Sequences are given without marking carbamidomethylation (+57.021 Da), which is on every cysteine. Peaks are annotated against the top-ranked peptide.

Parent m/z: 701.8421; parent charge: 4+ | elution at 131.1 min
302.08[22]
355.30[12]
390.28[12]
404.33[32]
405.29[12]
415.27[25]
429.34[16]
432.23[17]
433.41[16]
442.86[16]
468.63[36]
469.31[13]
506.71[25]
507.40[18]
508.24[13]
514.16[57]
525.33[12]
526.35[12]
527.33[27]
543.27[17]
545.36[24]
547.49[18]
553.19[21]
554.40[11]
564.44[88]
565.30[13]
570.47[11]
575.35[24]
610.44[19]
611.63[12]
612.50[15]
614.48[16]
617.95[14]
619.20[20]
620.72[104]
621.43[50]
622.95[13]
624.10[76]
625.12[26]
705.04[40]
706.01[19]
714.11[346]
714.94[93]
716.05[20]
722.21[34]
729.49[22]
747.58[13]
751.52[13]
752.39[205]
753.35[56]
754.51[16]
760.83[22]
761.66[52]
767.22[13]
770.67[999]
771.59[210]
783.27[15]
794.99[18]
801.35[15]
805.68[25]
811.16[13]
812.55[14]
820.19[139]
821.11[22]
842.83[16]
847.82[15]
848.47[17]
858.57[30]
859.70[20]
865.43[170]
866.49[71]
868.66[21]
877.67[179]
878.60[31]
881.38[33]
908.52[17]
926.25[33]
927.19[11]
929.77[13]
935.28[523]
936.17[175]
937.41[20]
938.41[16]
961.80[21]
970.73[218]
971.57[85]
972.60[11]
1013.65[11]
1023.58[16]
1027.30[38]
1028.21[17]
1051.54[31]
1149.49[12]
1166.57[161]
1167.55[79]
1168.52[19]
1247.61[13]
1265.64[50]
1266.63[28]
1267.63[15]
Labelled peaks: 404.33 [y4], 405.29 [y4 isotope], 553.19 [b4], 564.44 [y10^2+], 620.72 [y11^2+], 714.11 [y13^2+], 752.39 [b6], 753.35 [b6 isotope], 770.67 [y14^2+], 820.19 [y15^2+], 865.43 [b7], 877.67 [y16^2+], 935.28 [y17^2+], 970.73 [y18^2+], 1051.54 [b9], 1166.57 [b10], 1167.55 [b10 isotope], 1265.64 [b11], 1266.63 [b11 isotope]
Best candidate: YPEYAQIADDVLDALDEAHRDGSLK
Reliability: firm
Elemental formula: C122H186N32O44
Share of listed intensity explained: 61%
Cleavages seen: 11 of 24
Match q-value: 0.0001

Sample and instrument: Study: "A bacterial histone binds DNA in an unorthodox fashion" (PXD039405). Experimental condition: organism: Bdellovibrio bacteriovorus; material: cells; extract: sucrose gradient top fraction (soluble cytosolic proteins); method: LTQ Orbitrap Velos, CID, 120 min stepped gradient. Proteolysis was carried out with trypsin. Fragmentation = CID. MS2 resolution: low (0.5 m/z tolerance).